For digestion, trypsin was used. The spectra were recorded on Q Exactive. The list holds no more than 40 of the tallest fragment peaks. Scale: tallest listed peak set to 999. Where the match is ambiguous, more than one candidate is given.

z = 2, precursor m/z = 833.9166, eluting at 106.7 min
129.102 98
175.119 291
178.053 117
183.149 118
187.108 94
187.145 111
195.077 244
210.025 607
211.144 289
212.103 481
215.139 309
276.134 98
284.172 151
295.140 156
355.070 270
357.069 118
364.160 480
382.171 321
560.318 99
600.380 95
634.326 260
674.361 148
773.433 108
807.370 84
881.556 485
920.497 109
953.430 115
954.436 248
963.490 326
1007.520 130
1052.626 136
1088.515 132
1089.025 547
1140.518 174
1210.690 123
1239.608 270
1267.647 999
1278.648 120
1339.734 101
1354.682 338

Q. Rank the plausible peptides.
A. NPTSPYSFVNYLHK, almost certain, 99%

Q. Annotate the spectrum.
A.
284.172: y2 +HK
560.318: y4 +YL
674.361: y5 +N
773.433: y6 +V
920.497: y7 +F
1007.520: y8 +S
1267.647: y10 +PY
634.326: y10(2+)
1354.682: y11 +S
212.103: b2 +NP
129.102: y1-18
195.077: b2-17
295.140: b3-18
382.171: b4-18

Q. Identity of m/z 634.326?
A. Identity of m/z 634.326: y10(2+) - the last 10 residues (PYSFVNYLHK), charge 2+.

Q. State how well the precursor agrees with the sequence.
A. The calculated m/z is 833.9148, so the error is +2.1 ppm.

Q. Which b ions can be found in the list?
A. b2.

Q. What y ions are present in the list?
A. y2, y4, y5, y6, y7, y8, y10 and y11.